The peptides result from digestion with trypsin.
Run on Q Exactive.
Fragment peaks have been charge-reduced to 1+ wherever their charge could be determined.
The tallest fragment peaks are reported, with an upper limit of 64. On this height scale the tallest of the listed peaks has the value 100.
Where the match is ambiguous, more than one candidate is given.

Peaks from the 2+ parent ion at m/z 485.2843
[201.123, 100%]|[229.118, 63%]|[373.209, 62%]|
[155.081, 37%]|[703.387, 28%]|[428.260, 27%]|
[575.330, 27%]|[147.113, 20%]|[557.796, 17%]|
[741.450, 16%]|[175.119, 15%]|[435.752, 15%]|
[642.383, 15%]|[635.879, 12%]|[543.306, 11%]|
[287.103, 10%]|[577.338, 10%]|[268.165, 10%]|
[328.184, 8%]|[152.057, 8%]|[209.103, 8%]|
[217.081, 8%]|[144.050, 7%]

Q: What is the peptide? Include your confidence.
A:
1) DLVVGLPEK (very high)

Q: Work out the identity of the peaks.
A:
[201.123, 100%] a2|[229.118, 63%] b2|[373.209, 62%] y3|
[155.081, 37%] n/a|[703.387, 28%] n/a|[428.260, 27%] n/a|
[575.330, 27%] n/a|[147.113, 20%] y1|[557.796, 17%] n/a|
[741.450, 16%] y7|[175.119, 15%] n/a|[435.752, 15%] n/a|
[642.383, 15%] y6|[635.879, 12%] n/a|[543.306, 11%] y5|
[287.103, 10%] n/a|[577.338, 10%] n/a|[268.165, 10%] internal-GLP|
[328.184, 8%] b3|[152.057, 8%] n/a|[209.103, 8%] n/a|
[217.081, 8%] n/a|[144.050, 7%] n/a

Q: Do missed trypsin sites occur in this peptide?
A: No missed cleavages.

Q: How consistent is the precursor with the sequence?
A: m/z calculated: 485.2844. Resulting error: -0.2 ppm.